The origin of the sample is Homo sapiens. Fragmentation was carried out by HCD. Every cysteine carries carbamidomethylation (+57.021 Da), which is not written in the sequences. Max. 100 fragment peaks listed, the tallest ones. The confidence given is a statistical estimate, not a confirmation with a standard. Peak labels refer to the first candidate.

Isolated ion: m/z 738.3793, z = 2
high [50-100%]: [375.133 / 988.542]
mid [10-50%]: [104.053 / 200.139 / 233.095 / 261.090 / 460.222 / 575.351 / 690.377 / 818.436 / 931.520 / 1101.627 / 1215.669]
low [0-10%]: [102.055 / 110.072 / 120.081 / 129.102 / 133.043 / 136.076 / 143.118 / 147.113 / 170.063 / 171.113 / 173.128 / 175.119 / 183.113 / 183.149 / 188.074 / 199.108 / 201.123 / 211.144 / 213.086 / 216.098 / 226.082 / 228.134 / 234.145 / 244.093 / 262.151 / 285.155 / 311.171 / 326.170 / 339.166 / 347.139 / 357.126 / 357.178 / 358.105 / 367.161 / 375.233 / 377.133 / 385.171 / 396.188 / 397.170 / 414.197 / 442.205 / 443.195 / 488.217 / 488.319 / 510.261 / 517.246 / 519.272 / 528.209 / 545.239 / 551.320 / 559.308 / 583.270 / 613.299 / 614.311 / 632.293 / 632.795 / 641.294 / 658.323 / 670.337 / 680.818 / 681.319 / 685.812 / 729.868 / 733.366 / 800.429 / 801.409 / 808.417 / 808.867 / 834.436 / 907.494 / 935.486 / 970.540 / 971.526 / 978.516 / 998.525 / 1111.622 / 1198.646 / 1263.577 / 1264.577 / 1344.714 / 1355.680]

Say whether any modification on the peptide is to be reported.
No reportable modification.

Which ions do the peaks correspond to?
m/z 102.055: immonium E
m/z 104.053: immonium M
m/z 143.118: int. IG-CO
m/z 171.113: int. IG
m/z 173.128: int. SL-CO
m/z 175.119: y1
m/z 183.113: int. SL-H2O
m/z 200.139: int. NI-CO
m/z 201.123: int. SL
m/z 216.098: int. EN-CO
m/z 226.082: int. EN-H2O
m/z 228.134: int. NI
m/z 233.095: a2
m/z 244.093: int. EN
m/z 261.090: b2
m/z 262.151: y2
m/z 285.155: int. NIG
m/z 339.166: int. ENI-H2O
m/z 347.139: a3
m/z 357.126: b3-H2O
m/z 357.178: int. ENI
m/z 358.105: b3-NH3
m/z 375.133: b3
m/z 375.233: y3
m/z 414.197: int. ENIG
m/z 460.222: a4
m/z 488.217: b4
m/z 488.319: y4
m/z 517.246: a5
m/z 528.209: b5-NH3
m/z 545.239: b5
m/z 551.320: y10 2+
m/z 575.351: y5
m/z 641.294: b6-NH3
m/z 658.323: b6
m/z 690.377: y6
m/z 729.868: precursor-NH3 2+
m/z 800.429: y7-H2O
m/z 801.409: y7-NH3
m/z 818.436: y7
m/z 931.520: y8
m/z 970.540: y9-H2O
m/z 988.542: y9
m/z 1101.627: y10
m/z 1198.646: y11-NH3
m/z 1215.669: y11
m/z 1344.714: y12

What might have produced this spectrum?
1. MENIGLQDSLLSR | 0.99

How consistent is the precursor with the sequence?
-0.6 ppm, based on a calculated m/z of 738.3798.

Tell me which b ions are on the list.
b2, b3, b4, b5 and b6.

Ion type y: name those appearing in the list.
y1, y2, y3, y4, y5, y6, y7, y8, y9, y10, y11 and y12.

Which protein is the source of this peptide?
DNA replication licensing factor MCM3 (MCM3, P25205), residues 466 to 478.